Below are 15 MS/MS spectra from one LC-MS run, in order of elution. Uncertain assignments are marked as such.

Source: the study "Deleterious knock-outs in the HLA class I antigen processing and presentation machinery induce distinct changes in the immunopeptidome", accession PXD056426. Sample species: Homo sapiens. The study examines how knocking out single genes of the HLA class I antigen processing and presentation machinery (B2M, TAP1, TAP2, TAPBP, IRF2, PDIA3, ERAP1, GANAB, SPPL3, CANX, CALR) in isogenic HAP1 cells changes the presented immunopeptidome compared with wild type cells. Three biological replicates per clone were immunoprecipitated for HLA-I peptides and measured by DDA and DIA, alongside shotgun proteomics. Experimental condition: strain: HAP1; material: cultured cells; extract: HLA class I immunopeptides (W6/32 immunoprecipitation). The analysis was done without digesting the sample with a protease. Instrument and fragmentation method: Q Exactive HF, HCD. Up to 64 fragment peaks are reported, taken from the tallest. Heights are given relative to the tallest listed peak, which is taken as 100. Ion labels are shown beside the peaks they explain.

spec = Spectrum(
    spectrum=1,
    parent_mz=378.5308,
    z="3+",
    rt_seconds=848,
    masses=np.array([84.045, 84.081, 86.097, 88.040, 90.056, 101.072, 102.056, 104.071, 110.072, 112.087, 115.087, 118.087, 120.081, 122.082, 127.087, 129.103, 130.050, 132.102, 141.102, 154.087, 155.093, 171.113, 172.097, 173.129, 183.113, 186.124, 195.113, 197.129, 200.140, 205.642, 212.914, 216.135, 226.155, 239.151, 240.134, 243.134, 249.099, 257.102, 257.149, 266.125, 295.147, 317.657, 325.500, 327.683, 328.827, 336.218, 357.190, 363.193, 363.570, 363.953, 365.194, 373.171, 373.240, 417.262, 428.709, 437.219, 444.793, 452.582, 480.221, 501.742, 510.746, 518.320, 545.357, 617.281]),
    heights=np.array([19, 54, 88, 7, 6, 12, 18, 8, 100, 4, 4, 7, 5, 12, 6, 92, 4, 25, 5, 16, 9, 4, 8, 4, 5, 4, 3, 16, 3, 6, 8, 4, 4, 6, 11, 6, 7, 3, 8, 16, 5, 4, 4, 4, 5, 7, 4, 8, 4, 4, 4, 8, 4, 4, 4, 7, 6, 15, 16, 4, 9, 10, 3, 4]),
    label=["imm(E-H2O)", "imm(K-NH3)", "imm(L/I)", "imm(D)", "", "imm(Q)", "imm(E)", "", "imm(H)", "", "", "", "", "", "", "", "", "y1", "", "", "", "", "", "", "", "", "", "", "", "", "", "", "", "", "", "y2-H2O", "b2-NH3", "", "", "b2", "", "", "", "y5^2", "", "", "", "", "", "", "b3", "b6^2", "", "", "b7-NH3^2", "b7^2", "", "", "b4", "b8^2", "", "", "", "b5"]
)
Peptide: HQVDHQKEL (firm)
PTMs: none; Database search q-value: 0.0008; Protein's organism: Homo sapiens

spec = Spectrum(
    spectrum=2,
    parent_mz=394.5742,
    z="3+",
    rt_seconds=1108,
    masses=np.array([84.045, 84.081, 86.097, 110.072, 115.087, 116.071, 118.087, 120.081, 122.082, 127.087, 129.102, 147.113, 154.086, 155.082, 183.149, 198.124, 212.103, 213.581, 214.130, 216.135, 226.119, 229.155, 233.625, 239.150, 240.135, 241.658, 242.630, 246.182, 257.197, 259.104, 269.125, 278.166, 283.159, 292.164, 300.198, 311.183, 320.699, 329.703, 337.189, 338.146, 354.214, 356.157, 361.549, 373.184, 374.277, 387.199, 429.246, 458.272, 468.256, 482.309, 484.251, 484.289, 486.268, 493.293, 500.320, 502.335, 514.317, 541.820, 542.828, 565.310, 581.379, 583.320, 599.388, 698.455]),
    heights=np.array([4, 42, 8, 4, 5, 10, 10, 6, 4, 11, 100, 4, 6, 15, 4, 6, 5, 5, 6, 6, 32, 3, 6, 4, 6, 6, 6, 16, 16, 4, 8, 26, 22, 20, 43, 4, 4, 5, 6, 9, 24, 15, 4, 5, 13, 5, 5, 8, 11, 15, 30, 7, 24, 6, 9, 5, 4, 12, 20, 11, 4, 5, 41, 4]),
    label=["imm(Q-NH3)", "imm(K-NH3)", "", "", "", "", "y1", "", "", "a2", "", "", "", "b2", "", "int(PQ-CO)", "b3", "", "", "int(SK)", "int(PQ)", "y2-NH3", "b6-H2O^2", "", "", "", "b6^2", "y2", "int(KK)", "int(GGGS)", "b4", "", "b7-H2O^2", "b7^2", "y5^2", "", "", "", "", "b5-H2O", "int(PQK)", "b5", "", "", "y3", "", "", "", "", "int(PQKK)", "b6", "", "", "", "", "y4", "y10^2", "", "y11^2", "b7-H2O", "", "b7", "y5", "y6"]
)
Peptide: PGGGSKVPQKKV (firm)
PTMs: none; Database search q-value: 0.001; Protein's organism: Homo sapiens

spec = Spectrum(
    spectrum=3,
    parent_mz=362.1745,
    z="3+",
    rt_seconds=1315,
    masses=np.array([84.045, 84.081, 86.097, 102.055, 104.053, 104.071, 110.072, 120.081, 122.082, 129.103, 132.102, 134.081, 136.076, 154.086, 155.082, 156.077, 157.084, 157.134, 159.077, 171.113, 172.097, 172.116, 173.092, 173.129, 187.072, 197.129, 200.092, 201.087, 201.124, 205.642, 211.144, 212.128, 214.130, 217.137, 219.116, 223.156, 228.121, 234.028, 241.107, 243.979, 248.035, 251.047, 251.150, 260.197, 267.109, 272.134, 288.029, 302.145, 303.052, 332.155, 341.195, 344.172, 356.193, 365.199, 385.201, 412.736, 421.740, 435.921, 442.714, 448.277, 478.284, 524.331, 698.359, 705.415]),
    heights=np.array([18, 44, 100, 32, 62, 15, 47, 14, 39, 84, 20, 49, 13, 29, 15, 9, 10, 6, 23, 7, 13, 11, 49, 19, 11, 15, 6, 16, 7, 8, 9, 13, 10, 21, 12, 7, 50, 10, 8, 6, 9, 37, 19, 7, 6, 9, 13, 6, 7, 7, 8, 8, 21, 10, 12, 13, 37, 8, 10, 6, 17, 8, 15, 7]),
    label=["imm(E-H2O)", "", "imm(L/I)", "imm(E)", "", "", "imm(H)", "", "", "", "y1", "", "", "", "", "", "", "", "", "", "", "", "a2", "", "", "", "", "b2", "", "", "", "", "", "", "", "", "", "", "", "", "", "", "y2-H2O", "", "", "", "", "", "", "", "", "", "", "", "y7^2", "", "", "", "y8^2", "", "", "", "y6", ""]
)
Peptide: AEDASGREHL (good)
PTMs: none; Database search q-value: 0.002; Protein's organism: Homo sapiens

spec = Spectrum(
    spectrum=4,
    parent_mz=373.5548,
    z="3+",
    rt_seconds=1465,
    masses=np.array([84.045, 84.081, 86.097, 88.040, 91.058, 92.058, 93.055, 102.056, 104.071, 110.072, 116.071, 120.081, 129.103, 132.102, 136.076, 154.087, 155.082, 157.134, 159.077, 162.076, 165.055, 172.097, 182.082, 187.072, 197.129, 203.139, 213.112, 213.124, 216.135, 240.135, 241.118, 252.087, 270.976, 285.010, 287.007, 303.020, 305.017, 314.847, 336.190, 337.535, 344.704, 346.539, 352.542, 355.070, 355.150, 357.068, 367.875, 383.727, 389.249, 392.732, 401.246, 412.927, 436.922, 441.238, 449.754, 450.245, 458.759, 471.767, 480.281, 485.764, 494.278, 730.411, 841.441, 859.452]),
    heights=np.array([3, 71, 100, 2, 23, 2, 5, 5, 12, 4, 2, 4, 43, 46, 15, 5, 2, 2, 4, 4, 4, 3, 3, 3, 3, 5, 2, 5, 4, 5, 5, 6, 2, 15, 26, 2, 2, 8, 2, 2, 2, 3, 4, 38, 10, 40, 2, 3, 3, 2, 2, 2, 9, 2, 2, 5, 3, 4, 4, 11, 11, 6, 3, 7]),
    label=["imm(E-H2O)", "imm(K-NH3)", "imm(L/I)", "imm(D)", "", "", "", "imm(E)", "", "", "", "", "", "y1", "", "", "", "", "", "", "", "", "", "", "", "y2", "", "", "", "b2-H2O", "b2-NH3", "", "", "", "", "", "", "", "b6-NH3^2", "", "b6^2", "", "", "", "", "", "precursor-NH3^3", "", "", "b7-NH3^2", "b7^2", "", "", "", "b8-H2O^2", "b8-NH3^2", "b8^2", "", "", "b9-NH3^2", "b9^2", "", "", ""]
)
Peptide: KESKSKIDAL (good)
PTMs: none; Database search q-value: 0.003; Protein's organism: Homo sapiens

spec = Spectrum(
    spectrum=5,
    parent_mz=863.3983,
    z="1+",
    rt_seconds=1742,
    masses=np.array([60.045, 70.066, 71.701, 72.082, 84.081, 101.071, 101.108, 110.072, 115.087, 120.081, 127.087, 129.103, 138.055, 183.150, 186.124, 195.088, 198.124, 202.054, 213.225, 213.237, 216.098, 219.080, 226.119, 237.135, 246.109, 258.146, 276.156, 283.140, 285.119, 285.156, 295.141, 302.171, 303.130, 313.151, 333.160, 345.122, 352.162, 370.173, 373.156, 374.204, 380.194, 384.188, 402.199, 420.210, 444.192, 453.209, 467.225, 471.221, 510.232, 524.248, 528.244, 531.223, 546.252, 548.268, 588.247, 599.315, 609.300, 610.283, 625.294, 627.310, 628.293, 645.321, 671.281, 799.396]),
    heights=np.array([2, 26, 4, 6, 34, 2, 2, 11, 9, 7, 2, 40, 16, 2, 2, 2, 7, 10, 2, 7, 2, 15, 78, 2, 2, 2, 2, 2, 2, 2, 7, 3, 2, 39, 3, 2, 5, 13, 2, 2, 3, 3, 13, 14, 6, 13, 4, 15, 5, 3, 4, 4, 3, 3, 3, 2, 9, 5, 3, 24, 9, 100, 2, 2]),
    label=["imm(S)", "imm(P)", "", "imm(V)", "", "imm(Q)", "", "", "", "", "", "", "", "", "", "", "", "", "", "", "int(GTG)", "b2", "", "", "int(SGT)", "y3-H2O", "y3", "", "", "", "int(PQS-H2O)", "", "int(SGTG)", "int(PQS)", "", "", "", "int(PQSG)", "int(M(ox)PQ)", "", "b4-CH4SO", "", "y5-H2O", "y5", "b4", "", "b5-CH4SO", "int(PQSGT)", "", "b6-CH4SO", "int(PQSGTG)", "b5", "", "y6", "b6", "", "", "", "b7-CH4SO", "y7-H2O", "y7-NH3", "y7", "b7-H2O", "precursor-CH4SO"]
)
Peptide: AM(ox)PQSGTGV (firm)
PTMs: oxidation on M2; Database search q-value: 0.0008; Protein's organism: Homo sapiens

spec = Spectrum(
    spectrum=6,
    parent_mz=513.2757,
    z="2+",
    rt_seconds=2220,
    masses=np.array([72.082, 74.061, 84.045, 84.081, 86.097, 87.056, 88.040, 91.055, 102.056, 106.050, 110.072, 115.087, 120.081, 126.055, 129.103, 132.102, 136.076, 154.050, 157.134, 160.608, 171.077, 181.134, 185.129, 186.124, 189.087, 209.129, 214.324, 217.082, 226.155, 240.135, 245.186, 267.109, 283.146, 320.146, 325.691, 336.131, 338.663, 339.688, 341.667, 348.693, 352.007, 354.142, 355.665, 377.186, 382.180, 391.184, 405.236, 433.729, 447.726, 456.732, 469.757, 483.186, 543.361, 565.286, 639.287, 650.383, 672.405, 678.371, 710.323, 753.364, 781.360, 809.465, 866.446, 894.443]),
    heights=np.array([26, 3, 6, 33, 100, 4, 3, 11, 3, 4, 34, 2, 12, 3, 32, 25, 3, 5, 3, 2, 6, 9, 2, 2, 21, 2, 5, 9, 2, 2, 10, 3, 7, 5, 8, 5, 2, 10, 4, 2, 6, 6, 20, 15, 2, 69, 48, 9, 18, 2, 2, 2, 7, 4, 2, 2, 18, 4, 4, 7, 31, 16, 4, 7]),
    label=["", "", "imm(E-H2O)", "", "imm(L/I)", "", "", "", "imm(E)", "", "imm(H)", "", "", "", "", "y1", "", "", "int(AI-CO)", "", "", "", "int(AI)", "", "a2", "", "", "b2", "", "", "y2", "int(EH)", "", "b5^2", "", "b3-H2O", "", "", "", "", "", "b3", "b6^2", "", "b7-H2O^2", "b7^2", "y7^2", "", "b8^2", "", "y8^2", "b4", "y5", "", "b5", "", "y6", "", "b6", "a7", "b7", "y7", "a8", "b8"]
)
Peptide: SEHERAAIL (firm)
PTMs: none; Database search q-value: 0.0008; Protein's organism: Homo sapiens

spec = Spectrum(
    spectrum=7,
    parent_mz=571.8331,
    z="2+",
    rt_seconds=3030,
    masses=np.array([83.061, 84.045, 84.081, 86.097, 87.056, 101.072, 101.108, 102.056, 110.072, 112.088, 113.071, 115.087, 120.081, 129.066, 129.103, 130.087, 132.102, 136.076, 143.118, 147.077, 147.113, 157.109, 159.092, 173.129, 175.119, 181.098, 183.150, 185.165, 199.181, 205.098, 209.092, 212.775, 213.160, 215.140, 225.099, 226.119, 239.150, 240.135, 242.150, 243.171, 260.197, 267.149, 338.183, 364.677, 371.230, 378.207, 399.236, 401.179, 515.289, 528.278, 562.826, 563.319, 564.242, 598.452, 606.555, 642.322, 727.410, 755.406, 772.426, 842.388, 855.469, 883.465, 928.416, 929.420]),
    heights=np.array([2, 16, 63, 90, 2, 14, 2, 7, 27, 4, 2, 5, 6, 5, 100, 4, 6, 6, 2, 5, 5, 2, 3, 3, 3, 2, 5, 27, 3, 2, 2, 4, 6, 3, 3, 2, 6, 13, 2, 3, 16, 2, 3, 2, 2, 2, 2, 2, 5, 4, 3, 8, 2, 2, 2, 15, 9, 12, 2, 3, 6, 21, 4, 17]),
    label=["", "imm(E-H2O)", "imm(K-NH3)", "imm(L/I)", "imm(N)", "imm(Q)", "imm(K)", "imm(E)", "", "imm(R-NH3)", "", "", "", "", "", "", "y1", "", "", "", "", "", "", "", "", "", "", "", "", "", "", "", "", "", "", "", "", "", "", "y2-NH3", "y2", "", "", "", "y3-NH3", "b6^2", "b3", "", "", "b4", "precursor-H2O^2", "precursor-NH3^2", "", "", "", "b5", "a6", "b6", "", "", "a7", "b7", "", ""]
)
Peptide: RELENLQKL (firm)
PTMs: none; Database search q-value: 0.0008; Protein's organism: Homo sapiens

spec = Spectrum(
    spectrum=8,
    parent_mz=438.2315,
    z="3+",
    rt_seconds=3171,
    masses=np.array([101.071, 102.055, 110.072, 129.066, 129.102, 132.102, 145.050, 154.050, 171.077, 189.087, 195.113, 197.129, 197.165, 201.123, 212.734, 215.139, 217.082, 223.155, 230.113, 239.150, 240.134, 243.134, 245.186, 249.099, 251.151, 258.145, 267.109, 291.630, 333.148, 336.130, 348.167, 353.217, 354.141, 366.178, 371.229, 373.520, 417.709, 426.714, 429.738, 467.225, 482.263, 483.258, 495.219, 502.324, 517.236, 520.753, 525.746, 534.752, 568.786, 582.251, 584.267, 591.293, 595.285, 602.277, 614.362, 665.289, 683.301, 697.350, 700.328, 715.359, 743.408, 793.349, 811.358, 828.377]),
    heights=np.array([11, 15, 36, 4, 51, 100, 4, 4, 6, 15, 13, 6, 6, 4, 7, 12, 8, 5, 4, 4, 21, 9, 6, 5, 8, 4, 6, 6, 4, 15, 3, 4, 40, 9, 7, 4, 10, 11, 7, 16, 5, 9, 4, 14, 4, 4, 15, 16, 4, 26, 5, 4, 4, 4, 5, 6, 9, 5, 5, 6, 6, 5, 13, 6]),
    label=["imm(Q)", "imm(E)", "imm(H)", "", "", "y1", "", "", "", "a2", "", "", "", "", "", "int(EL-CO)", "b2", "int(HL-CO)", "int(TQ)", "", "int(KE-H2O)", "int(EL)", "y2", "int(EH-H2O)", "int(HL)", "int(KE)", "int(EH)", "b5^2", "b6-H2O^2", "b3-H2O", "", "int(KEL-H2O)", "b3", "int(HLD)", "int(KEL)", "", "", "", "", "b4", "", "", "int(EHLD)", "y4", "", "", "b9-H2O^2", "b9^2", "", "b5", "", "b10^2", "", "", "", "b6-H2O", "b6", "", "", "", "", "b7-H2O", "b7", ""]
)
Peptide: SEHLDTQKELL (firm)
PTMs: none; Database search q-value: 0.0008; Protein's organism: Homo sapiens

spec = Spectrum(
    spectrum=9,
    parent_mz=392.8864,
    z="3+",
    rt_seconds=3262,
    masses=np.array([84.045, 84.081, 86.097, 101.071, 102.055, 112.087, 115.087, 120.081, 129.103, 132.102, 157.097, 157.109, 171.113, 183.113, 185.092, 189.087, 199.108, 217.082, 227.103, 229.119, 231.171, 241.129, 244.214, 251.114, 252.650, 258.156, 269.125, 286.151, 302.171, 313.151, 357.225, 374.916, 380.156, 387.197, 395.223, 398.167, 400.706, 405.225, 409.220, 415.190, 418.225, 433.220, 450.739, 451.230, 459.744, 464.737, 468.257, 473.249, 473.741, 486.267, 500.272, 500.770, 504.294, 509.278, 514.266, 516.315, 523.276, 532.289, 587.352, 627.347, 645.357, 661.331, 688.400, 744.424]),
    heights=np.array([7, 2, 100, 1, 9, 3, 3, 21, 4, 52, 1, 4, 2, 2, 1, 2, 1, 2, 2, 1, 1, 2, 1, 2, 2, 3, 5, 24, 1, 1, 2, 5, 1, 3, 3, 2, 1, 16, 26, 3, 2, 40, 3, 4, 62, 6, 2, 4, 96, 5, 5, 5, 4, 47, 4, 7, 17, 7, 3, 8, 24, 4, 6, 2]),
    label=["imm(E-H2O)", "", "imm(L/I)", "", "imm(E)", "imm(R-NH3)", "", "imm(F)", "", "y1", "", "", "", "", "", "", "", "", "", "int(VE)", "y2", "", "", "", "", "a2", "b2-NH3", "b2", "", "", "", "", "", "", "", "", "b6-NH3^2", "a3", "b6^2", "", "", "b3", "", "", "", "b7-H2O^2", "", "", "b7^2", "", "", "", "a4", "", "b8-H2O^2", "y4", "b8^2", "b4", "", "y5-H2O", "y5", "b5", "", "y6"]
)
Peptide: REFVEREVI (firm)
PTMs: none; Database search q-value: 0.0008; Protein's organism: Homo sapiens

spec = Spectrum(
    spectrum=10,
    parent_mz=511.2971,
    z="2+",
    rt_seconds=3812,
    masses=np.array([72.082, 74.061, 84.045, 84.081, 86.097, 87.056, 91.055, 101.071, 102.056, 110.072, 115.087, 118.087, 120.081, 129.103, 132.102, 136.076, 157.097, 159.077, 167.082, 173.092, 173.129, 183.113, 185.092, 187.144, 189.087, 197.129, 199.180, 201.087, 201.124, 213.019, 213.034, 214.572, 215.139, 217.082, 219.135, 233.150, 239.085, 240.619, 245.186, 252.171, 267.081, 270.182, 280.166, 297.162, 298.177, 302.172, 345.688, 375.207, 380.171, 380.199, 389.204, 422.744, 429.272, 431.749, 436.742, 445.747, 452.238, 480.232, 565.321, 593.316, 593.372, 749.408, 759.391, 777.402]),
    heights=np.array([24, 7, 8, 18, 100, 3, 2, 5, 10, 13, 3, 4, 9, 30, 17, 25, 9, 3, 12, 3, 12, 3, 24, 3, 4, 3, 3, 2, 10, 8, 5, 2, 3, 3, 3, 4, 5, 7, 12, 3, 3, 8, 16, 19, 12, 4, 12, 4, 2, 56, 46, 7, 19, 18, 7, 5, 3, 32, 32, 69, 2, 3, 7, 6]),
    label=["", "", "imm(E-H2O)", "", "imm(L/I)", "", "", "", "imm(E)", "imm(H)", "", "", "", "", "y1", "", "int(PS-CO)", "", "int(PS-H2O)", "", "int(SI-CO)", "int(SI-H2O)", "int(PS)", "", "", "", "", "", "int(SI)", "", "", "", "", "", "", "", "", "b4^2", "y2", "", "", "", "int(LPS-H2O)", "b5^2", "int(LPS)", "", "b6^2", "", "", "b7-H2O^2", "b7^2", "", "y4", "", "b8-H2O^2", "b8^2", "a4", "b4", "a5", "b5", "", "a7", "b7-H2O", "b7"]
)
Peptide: REGHLPSIL (fair); or REGHLPSLL (speculative)

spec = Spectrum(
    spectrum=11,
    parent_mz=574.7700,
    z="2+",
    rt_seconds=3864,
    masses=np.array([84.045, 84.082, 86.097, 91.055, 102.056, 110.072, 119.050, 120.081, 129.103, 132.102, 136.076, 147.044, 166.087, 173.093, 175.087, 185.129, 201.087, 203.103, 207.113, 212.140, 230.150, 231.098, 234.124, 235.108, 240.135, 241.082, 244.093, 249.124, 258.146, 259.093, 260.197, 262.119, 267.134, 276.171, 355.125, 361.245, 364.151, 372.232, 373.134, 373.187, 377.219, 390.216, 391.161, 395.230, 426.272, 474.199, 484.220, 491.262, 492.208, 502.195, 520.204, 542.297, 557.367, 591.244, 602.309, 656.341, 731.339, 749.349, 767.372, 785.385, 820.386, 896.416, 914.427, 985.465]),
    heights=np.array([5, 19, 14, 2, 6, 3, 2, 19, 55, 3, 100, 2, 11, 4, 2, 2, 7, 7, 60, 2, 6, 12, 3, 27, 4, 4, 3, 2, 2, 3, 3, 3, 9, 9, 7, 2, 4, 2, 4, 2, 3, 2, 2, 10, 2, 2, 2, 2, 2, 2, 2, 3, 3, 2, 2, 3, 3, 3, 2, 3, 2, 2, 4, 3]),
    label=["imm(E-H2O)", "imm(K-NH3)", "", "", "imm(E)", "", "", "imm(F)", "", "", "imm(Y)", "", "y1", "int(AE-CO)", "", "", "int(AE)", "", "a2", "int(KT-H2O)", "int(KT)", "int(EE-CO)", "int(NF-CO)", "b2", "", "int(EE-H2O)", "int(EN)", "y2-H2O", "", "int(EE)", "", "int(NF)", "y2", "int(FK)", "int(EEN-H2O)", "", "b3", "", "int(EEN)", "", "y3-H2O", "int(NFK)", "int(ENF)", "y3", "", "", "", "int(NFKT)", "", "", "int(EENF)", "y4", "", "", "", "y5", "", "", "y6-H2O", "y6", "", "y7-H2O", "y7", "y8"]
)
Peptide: YAEENFKTF (firm)
PTMs: none; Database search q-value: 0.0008; Protein's organism: Homo sapiens

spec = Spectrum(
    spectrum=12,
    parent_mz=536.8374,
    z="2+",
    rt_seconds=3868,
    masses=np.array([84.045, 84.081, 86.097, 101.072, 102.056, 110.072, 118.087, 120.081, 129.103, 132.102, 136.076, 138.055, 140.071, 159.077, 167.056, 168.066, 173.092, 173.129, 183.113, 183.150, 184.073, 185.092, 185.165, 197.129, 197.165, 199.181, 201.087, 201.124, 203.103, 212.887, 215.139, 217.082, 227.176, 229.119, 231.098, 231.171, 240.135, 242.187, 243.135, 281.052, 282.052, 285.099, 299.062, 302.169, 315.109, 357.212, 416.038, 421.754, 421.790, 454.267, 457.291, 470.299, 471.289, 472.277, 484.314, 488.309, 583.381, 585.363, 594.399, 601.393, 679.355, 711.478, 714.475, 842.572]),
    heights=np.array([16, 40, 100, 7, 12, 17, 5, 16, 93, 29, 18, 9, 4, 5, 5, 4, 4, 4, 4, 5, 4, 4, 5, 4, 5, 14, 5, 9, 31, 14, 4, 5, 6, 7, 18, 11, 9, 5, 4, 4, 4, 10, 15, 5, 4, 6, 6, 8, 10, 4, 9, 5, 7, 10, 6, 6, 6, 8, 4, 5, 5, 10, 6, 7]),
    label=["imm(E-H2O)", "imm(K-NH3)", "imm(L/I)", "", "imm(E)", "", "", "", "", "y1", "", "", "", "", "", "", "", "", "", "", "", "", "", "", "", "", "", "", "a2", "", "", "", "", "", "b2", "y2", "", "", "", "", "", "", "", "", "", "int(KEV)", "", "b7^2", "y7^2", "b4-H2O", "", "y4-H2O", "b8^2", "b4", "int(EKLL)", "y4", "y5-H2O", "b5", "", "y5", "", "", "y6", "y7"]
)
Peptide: TEKLLKEVL (firm)
PTMs: none; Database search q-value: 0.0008; Protein's organism: Homo sapiens

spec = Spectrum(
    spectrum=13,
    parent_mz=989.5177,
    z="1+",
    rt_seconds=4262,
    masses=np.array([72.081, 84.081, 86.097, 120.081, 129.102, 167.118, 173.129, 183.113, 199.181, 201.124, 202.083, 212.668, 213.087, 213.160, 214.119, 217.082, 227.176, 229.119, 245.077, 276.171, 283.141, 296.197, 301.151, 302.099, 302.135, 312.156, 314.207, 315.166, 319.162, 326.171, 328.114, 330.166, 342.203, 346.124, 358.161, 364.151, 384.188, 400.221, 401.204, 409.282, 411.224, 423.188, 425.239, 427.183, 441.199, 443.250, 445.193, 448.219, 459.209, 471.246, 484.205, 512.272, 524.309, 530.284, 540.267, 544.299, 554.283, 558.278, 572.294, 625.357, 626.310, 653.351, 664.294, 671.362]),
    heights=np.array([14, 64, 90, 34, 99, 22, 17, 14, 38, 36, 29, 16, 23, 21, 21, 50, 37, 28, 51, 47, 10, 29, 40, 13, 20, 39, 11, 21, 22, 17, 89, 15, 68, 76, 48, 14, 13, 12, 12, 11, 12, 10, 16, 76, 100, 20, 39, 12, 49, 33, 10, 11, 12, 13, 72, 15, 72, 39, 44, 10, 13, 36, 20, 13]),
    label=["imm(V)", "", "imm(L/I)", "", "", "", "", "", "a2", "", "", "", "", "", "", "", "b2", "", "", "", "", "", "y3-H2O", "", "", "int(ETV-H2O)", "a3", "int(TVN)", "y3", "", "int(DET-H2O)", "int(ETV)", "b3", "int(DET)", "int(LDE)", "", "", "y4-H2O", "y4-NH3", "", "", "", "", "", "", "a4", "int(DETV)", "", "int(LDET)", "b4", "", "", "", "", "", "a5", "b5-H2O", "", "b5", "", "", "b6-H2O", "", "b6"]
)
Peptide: ILDETVNSV (firm)
PTMs: none; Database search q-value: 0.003; Protein's organism: Homo sapiens

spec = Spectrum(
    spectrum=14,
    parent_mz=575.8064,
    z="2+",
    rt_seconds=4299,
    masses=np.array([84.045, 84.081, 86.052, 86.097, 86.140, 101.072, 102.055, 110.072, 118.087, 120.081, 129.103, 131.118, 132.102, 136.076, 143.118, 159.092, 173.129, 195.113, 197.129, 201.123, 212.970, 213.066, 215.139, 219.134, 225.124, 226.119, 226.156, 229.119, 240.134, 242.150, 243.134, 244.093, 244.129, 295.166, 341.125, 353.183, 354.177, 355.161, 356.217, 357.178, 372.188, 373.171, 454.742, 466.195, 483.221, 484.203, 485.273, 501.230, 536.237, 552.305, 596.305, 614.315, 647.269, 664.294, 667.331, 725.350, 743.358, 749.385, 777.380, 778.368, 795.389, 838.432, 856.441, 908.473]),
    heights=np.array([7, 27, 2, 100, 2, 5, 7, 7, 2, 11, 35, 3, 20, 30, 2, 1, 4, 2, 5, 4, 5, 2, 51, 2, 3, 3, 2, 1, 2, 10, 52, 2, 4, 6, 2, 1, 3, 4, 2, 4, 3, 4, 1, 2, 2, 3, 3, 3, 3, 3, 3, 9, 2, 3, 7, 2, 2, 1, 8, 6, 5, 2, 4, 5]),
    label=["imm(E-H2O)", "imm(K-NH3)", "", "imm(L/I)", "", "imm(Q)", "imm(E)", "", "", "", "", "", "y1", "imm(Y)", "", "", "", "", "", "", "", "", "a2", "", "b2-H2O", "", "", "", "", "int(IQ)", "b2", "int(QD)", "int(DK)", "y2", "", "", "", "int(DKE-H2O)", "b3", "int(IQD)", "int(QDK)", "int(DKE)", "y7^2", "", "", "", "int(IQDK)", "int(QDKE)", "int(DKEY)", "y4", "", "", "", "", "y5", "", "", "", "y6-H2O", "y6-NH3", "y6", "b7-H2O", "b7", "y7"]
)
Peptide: LEIQDKEYL (firm)
PTMs: none; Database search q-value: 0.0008; Protein's organism: Homo sapiens

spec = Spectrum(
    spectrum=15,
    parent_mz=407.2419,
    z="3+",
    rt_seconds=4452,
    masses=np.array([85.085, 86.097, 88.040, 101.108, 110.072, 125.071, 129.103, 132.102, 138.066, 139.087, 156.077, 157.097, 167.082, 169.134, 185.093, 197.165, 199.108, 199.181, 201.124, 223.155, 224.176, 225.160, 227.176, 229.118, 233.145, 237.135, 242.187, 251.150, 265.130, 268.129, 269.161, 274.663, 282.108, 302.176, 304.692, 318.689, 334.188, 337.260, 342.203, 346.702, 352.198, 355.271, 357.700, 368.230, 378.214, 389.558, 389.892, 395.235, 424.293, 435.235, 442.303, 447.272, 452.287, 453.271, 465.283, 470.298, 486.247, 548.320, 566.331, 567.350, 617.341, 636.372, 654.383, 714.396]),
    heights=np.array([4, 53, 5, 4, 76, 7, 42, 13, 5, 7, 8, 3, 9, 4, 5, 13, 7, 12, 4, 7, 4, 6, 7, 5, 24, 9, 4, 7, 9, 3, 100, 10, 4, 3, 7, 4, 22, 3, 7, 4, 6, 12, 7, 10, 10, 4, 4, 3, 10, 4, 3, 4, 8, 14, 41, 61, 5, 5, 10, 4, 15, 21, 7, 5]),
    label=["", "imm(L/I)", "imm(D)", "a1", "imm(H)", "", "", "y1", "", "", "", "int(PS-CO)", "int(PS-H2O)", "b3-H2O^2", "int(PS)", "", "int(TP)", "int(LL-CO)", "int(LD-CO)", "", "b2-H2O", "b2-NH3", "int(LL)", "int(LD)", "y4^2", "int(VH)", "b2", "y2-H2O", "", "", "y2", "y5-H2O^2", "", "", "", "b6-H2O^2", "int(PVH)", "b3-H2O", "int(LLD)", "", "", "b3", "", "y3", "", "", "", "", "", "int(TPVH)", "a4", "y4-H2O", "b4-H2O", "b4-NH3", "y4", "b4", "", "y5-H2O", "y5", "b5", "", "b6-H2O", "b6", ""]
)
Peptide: KLLDPSTPVHI (firm)
PTMs: none; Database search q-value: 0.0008; Protein's organism: Homo sapiens